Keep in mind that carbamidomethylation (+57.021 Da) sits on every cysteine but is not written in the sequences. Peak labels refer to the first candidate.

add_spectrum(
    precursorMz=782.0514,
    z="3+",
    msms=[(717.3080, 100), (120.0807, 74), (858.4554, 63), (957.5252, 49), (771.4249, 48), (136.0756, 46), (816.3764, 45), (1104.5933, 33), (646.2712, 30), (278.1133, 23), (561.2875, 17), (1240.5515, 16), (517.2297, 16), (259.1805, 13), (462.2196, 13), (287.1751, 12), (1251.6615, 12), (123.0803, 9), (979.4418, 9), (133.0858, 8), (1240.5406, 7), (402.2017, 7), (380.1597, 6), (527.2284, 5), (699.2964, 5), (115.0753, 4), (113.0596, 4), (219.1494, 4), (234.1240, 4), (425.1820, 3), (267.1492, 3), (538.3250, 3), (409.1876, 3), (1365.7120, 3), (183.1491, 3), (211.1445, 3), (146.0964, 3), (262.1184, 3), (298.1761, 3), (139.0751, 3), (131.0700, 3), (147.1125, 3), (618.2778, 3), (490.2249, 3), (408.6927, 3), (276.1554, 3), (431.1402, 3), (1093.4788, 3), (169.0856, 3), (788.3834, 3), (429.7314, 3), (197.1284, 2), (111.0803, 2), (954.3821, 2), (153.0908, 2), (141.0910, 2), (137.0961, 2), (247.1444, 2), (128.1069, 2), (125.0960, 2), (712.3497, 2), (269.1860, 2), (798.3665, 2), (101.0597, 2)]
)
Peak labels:
147.1125	y1 +K
276.1554	y2 +E
462.2196	y4 +GE
561.2875	y5 +V
771.4249	y7 +PI
858.4554	y8 +S
429.7314	y8++
957.5252	y9 +V
1104.5933	y10 +F
1251.6615	y11 +F
1365.7120	y12 +N
287.1751	b2 +(+26)-IF
402.2017	b3 +D
517.2297	b4 +D
646.2712	b5 +E
717.3080	b6 +A
816.3764	b7 +V
979.4418	b8 +Y
1093.4788	b9 +N
1240.5515	b10 +F
699.2964	b6-H2O
798.3665	b7-H2O
259.1805	a2
618.2778	a5
788.3834	a7
183.1491	internal PI-CO
211.1445	internal PI
219.1494	internal FV-CO
234.1240	internal NF-CO
247.1444	internal FV
262.1184	internal NF
278.1133	internal YN
298.1761	internal SPI
409.1876	internal NFF
425.1820	internal YNF
431.1402	internal DDEA
120.0807	imm F
136.0756	imm Y
Proposed peptide: (+26)-IFDDEAVYNFFVSPIVGEEK
ID confidence: 90%
PTMs: an acetaldehyde adduct on the N-terminus | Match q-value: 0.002 | Source protein: ATP synthase delta chain, chloroplastic (LOC104229705, A0A1U7X2J7)

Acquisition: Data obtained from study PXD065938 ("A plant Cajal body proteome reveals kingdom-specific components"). Species of origin: Nicotiana benthamiana. Sample conditions: material: leaf nuclear fractions and isolated Cajal bodies; extract: fluorescence-activated sorted nuclei and particles, crosslink reversed; method: label-free, Orbitrap Exploris 480, top20 HCD; pooled peak list. Proteins were cut into peptides with trypsin. Fragment m/z values are singly charged equivalents where a charge could be assigned, and as recorded otherwise.